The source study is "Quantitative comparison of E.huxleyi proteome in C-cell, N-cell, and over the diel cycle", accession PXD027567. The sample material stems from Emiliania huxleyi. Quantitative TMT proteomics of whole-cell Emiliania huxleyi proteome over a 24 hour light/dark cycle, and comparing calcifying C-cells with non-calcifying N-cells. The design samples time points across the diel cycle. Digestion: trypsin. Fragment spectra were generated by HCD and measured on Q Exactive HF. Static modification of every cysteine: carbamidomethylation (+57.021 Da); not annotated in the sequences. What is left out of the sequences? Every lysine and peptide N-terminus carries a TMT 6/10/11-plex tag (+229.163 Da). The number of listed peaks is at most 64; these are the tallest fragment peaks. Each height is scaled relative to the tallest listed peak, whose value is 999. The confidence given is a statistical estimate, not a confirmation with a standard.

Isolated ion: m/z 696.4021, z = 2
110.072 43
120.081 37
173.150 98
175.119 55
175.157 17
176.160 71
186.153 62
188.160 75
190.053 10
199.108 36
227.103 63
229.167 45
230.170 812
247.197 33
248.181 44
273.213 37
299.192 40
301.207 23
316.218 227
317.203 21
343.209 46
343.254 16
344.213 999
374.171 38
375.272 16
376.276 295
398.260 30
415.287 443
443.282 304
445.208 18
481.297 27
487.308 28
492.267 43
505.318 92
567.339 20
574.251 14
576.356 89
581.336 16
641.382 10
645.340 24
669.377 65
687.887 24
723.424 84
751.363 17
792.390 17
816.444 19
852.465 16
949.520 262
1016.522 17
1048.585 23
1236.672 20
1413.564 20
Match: NVPEFAEK 0.99
Share of listed intensity explained: 80%
Backbone bonds with an ion: 7 of 7
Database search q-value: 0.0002
Protein's organism: Emiliania huxleyi
Peak annotations:
376.276,y1
505.318,y2
576.356,y3
723.424,y4
852.465,y5
949.520,y6
1048.585,y7
344.213,b1
443.282,b2
669.377,b4
816.444,b5
1016.522,b7
487.308,y2-18
316.218,a1
415.287,a2
641.382,a4
687.887,p-17^2
199.108,internal-PE-28
227.103,internal-PE
374.171,internal-PEF
445.208,internal-PEFA
574.251,internal-PEFAE
120.081,F immonium
230.170,intact tag